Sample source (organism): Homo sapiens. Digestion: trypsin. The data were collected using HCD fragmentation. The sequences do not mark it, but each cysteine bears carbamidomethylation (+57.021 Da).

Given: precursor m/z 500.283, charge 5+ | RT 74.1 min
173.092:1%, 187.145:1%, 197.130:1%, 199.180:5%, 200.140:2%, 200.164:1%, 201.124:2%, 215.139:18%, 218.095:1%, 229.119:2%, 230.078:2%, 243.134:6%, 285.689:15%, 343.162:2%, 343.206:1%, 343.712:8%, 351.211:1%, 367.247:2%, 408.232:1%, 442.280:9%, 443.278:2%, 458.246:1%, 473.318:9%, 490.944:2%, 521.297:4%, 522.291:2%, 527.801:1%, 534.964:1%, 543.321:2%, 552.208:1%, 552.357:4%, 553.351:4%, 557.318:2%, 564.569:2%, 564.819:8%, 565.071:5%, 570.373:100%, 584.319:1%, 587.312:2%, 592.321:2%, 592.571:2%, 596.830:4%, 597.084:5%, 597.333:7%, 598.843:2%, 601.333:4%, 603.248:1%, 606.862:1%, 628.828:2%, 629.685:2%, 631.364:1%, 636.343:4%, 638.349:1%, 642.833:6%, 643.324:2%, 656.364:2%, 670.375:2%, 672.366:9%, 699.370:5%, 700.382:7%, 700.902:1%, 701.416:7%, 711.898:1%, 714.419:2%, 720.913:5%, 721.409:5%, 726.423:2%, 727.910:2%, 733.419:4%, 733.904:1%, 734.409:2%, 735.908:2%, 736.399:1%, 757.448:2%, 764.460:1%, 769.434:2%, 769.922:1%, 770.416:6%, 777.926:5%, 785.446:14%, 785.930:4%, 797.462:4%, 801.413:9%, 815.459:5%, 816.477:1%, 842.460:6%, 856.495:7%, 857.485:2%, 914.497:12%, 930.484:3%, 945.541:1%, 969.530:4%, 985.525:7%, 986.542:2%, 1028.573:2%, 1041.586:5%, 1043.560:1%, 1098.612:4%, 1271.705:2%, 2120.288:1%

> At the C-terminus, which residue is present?
Lysine, K.

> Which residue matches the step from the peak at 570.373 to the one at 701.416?
It works out to 131.043, which fits methionine (M) (residue mass 131.040).

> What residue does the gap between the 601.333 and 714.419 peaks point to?
Difference 113.086, in line with leucine or isoleucine (L/I) (residue mass 113.084).

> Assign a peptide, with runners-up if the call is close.
1. LETRTLAEIAKVELDNMPLRGK - 99%

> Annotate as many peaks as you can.
570.373 -> y5, 215.139 -> a2, 285.689 -> y5 2+, 785.446 -> b7, 914.497 -> b8, 442.280 -> int. RTLA, 473.318 -> y4, 700.382 -> y12 2+, 701.416 -> y6, 243.134 -> b2, 815.459 -> y7, 601.333 -> b5, 636.343 -> y11 2+, 1098.612 -> b10, 553.351 -> y5-NH3, 930.484 -> y8, 367.247 -> int. PLR, 735.908 -> y13 2+, 230.078 -> int. DN, 714.419 -> b6, 727.910 -> b13 2+, 229.119 -> int. VE, 200.140 -> int. AK, 201.124 -> int. VE-CO, 522.291 -> y9 2+, 490.944 -> y13 3+, 343.162 -> int. LDN, 1043.560 -> y9, 351.211 -> y6 2+, 408.232 -> y7 2+, 343.206 -> y3-NH3

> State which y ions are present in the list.
y4, y5, y6, y7, y8, y9, y11, y12 and y13.

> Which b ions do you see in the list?
b2, b5, b6, b7, b8, b10 and b13.

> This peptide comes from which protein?
Non-POU domain-containing octamer-binding protein (NONO, Q15233), residues 116 to 137.